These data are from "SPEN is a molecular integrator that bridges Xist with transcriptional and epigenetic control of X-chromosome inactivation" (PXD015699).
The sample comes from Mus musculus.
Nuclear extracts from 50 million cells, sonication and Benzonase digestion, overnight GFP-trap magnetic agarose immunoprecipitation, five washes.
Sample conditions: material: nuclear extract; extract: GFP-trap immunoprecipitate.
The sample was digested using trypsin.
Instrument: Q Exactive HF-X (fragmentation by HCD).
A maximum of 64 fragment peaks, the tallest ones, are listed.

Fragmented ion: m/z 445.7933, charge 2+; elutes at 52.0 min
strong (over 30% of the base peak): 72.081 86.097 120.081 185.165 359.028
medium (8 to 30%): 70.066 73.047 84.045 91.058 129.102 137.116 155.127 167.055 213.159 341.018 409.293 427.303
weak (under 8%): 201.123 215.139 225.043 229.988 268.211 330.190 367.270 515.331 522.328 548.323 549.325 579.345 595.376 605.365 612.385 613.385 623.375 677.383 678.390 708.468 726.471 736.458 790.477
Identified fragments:
155.127	y_1
268.211	y_2
522.328	b_4
623.375	b_5
736.458	b_6
137.116	y_1-H2O
605.365	b_5-H2O
215.139	a_2
595.376	a_5
708.468	a_6
84.045	immonium E-H2O
86.097	immonium L/I
Putative IDs:
1. EIR[Label:13C(6)15N(4)]LTLK[Label:13C(6)15N(2)] (0.40)
Neutral mass: 889.572 Da